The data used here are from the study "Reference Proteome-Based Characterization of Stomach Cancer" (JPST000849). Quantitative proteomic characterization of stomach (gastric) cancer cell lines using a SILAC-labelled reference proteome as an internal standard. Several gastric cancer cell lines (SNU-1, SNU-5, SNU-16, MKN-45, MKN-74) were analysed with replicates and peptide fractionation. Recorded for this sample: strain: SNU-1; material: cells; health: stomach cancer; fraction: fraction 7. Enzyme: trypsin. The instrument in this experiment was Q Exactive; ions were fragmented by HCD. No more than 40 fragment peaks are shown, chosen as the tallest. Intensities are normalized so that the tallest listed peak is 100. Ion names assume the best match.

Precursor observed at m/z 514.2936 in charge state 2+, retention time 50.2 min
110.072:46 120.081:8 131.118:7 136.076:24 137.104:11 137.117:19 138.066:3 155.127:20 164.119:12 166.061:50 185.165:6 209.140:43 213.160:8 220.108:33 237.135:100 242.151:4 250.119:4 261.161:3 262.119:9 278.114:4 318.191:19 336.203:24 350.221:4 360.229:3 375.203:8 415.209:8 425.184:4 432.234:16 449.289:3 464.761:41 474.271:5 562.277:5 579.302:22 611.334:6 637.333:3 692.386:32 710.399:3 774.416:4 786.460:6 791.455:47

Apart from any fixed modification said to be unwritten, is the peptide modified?
Yes, this peptide has a heavy SILAC label on K8.

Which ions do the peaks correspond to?
155.127 is y1 | 318.191 is y2 | 432.234 is y3 | 579.302 is y4 | 692.386 is y5 | 791.455 is y6 | 464.761 is y7++ | 237.135 is b2 | 336.203 is b3 | 449.289 is b4 | 710.399 is b6 | 137.117 is y1-H2O | 415.209 is y3-NH3 | 562.277 is y4-NH3 | 209.140 is a2 | 185.165 is internal VI-CO | 213.160 is internal VI | 250.119 is internal NY-CO | 261.161 is internal IF | 262.119 is internal FN | 278.114 is internal NY | 350.221 is internal HVI | 360.229 is internal VIF | 375.203 is internal IFN | 425.184 is internal FNY | 474.271 is internal VIFN | 110.072 is imm(H) | 120.081 is imm(F) | 136.076 is imm(Y)

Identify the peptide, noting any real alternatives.
VHVIFNYK(+8.01) 0.99

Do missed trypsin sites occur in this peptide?
There are none.

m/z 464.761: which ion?
That peak, m/z 464.761, is y7++: the last 7 residues (HVIFNYK), charge 2+.

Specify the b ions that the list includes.
b2, b3, b4 and b6.